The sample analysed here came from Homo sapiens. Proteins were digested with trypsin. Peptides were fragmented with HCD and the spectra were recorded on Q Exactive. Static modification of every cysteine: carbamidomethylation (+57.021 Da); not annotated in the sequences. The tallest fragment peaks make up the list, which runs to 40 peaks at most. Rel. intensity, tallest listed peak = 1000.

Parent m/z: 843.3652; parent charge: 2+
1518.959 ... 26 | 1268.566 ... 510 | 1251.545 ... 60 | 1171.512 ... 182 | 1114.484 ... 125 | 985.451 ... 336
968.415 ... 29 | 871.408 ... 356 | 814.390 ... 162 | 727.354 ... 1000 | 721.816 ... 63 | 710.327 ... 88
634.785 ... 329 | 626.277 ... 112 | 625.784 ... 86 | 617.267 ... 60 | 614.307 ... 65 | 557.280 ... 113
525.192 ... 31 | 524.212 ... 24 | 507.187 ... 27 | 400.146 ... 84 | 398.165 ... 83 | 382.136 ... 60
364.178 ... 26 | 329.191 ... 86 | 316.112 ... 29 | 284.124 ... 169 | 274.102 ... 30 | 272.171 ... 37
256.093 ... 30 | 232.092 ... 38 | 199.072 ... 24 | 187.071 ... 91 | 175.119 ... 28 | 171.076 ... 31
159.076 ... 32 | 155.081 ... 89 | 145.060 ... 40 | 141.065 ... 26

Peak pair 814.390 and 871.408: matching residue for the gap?
That is a gap of 57.018, so it matches glycine (G) (residue mass 57.021).

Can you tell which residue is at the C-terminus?
Arginine, R.

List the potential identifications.
GESGSPGENGSP(ox)GPMGPR (high, 85%); GESGSPGENGSPGPM(ox)GPR (very low, 15%)
The peaks do not settle the modification site.

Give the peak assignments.
145.060 -> int. SG | 155.081 -> int. PG | 159.076 -> a2 | 171.076 -> int. P(ox)G | 175.119 -> y1 | 187.071 -> b2 | 232.092 -> int. SGS | 256.093 -> b3-H2O | 272.171 -> y2 | 274.102 -> b3 | 284.124 -> int. PGE | 329.191 -> y3 | 398.165 -> int. PGEN | 400.146 -> b5-H2O | 557.280 -> y5 | 614.307 -> y6 | 625.784 -> y13-H2O^2 | 626.277 -> y13-NH3^2 | 634.785 -> y13^2 | 710.327 -> y7-NH3 | 727.354 -> y7 | 814.390 -> y8 | 871.408 -> y9 | 968.415 -> y10-NH3 | 985.451 -> y10 | 1114.484 -> y11 | 1171.512 -> y12 | 1251.545 -> y13-NH3 | 1268.566 -> y13